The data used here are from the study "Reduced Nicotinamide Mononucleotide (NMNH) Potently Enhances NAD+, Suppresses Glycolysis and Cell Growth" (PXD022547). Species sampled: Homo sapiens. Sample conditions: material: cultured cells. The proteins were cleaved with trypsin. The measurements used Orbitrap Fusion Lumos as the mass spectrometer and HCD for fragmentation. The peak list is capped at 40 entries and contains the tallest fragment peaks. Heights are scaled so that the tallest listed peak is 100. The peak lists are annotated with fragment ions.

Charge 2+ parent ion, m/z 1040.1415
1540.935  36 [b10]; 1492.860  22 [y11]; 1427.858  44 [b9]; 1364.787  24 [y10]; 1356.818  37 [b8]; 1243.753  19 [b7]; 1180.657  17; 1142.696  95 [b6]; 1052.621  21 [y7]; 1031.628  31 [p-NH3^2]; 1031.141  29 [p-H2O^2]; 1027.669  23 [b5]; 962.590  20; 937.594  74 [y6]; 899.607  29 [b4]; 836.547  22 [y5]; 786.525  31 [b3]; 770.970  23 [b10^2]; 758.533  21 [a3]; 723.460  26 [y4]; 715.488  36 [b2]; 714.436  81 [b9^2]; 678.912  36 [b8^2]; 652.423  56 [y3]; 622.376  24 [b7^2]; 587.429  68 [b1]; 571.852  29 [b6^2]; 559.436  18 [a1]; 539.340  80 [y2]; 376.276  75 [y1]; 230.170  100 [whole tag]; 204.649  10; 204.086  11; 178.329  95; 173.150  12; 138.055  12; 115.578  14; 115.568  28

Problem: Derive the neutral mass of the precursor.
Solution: It comes to 2078.268 Da, via (m/z − 1.00728) × 2.

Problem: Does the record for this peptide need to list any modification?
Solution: Yes, it is modified: a TMT 6/10/11-plex tag on the N-terminus, a TMT 6/10/11-plex tag on K1 and a TMT 6/10/11-plex tag on K12.

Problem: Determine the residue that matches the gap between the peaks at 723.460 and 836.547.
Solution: Gap 113.087: leucine or isoleucine (L/I), residue mass 113.084.

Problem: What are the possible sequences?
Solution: [TMT6plex]-K[TMT6plex]QALQDTLALYK[TMT6plex]
Assignment confidence: confident

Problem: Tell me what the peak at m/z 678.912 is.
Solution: m/z 678.912 is assigned as b8^2, that is, the first 8 residues (KQALQDTL), charge 2+.

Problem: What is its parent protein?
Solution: Spectrin beta chain, non-erythrocytic 1 (SPTBN1, Q01082), residues 842 to 853.

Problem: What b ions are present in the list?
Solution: b1, b2, b3, b4, b5, b6, b7, b8, b9 and b10.

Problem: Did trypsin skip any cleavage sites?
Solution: 1 (after K1).